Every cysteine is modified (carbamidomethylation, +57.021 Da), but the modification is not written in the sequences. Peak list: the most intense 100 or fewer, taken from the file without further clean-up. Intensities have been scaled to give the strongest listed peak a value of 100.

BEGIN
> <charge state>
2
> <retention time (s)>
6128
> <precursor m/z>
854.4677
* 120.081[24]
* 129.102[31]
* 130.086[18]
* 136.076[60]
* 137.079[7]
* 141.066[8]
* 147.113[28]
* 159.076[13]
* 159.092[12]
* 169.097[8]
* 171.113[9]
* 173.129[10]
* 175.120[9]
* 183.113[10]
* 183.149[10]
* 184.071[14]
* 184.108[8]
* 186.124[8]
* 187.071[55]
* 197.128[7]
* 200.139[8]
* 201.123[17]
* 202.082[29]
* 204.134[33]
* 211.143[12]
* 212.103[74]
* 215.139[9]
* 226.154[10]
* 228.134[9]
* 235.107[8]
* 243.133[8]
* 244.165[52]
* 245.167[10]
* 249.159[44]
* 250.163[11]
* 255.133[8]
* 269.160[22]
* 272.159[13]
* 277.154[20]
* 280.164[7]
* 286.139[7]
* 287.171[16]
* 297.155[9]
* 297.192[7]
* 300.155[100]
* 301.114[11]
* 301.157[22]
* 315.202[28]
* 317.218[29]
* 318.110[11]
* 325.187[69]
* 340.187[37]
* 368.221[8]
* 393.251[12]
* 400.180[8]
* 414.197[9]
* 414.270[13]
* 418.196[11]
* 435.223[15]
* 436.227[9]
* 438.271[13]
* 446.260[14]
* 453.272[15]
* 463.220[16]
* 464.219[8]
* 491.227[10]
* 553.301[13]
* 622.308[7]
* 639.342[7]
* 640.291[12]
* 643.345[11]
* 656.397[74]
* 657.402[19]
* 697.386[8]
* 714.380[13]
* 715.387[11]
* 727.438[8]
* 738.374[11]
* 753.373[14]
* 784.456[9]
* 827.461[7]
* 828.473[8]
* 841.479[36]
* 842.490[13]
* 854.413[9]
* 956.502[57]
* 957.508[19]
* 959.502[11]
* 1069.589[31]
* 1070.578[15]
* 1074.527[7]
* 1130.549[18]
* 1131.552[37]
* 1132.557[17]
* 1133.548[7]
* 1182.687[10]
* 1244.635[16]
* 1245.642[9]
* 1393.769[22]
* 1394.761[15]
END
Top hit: GGSLPNLIDGGAPLEIGK [0.99]
PTMs: none; Elemental formula: C75H126N20O25; Calculated mass: 1706.9203 Da; Matched intensity: 44%; Order not fixed by the main ion series: G1-S3, P5-L7, P13-L14
Assigned peaks: y1 147.113 | y2 204.134 | y3 317.218 | y4 446.260 | y6 656.397 | y7 727.438 | y8 784.456 | y9 841.479 | y10 956.502 | y11 1069.589 | y14 1393.769 | y14^2 697.386 | b3 202.082 | b7 639.342 | y1-18 129.102 | y1-17 130.086 | y2-18 186.124 | b3-18 184.071 | b4-18 297.155 | internal IDG 286.139 | internal EIG 300.155 | internal DGGA 301.114 | internal LPN 325.187 | internal PLE 340.187 | internal LPNL 438.271 | internal PLEI 453.272 | internal PNLID 553.301 | internal EIG isotope 301.157 | y6 isotope 657.402 | y10 isotope 957.508 | y14 isotope 1394.761

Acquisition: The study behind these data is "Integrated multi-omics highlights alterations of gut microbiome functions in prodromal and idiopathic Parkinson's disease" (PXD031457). Proteins were subjected to digestion with trypsin. Source instrument: Q Exactive HF.